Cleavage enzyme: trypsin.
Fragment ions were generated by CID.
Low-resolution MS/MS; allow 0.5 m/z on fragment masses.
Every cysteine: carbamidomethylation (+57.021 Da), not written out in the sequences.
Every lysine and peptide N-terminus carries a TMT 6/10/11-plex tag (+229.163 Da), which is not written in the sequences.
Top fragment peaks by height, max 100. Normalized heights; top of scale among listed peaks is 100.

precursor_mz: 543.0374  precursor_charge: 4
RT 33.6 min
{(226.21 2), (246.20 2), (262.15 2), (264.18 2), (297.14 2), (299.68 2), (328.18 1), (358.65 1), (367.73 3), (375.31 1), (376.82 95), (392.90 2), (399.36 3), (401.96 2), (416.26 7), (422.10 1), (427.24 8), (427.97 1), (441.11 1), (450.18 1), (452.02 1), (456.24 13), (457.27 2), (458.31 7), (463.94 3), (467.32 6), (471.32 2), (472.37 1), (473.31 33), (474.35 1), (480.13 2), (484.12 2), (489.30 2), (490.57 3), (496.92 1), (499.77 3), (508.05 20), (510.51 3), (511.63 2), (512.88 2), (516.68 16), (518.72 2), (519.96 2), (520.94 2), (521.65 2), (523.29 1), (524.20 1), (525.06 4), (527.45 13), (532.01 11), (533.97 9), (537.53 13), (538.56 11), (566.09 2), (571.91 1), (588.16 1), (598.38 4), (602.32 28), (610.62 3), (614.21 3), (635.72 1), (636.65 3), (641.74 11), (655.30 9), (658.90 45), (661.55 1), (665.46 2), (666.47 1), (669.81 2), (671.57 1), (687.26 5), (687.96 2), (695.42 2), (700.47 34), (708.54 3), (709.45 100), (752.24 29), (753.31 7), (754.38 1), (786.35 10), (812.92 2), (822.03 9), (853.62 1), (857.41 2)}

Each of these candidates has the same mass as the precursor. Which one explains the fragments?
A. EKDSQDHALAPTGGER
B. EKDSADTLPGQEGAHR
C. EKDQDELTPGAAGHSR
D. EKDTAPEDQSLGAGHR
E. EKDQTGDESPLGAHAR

Answer: C

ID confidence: 99%
Labelled peaks:
376.82 y8++
399.36 y3+
427.24 y9++
456.24 y4+
457.27 y4+ M+1
527.45 y5+
598.38 y6+
602.32 b6++
655.30 y7+
658.90 b7++
669.81 y13++
700.47 b8-H2O++
709.45 b8++
752.24 y8+
753.31 y8+ M+1
786.35 b10++
822.03 b11++